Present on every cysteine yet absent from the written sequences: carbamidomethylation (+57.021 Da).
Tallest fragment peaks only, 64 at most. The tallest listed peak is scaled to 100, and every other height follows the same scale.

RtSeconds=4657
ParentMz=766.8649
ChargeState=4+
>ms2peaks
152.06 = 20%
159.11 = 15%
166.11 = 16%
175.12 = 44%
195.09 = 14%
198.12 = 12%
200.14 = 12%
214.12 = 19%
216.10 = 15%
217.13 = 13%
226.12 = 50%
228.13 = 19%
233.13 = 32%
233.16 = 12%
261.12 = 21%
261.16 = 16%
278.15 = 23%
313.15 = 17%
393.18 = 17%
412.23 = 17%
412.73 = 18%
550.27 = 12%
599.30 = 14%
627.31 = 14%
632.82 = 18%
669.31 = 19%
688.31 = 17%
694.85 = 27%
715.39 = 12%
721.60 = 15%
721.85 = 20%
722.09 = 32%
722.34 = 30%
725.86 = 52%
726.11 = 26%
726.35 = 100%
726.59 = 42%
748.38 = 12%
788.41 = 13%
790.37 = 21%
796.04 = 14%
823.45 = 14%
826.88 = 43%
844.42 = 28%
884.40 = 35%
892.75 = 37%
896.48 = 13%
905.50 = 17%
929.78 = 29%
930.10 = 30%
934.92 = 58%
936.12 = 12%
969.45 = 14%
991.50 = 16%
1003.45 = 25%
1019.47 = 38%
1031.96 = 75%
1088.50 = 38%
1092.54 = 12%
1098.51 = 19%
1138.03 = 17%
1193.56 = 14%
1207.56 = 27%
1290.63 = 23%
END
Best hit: YPQSSVQVIGHTDSDGEAAYNQGLSERR - 90%
PTMs: none
Calculated monoisotopic mass: 3063.4282 Da
Error: +0.7 ppm
Matched intensity: 38%
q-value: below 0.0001
Protein's organism: Ruegeria pomeroyi
Order not fixed by the main ion series: Y1-P2, S4-Q7, S14-D15, G16-E17, A18-E26
What each peak is: 175.12 y(1); 166.11 y(2)++; 632.82 y(11)++; 725.86 y(13)++; 826.88 y(15)++; 884.40 y(16)++; 934.92 y(17)++; 1003.45 y(18)++; 669.31 y(18)+++; 1031.96 y(19)++; 688.31 y(19)+++; 1088.50 y(20)++; 1138.03 y(21)++; 892.75 y(25)+++; 261.12 b(2); 790.37 b(7); 1193.56 y(22)-NH3++; 233.13 a(2); 313.15 int. PQS

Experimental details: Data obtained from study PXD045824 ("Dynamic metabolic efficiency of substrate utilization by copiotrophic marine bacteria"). Species listed for the study: Alteromonas macleodii and Ruegeria pomeroyi DSS-3. Conditions of this sample: strain: DSS-3; material: cells; medium: glucose + acetate. Peptides were generated by digestion with trypsin. MS used: Orbitrap Fusion.